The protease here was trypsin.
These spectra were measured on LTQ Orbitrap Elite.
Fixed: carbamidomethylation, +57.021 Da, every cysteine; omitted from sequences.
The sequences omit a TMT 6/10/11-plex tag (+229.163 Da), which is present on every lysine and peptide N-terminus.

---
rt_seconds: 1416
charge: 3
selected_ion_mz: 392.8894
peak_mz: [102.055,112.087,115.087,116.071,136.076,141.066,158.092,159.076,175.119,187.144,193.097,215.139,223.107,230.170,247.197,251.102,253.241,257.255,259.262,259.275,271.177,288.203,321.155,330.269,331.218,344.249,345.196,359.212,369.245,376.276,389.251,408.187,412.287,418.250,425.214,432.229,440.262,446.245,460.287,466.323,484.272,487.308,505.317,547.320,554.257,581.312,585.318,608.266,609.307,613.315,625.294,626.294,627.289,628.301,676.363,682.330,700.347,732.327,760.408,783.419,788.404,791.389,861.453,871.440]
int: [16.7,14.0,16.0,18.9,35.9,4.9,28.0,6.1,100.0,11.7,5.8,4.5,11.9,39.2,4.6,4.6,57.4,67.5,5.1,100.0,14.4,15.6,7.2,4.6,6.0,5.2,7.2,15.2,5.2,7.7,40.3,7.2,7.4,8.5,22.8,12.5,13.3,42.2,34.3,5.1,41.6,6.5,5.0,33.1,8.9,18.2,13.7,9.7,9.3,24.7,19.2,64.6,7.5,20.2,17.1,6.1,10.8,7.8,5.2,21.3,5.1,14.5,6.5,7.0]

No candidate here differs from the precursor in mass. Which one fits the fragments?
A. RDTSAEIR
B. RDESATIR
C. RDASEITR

B. Number of matched b and y ions: 6 for A, 8 for B and 5 for C.

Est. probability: 99%
Interpreted peaks: immonium E 102.055, immonium R-17 112.087, y1-17 158.092, y1 175.119, whole tag 230.170, y2-17 271.177, y2 288.203, y3 389.251, y4 460.287, b2-17 484.272, y5 547.320, b3-17 613.315, y6 676.363, b4-17 700.347, b5 788.404, y7 791.389, b6-18 871.440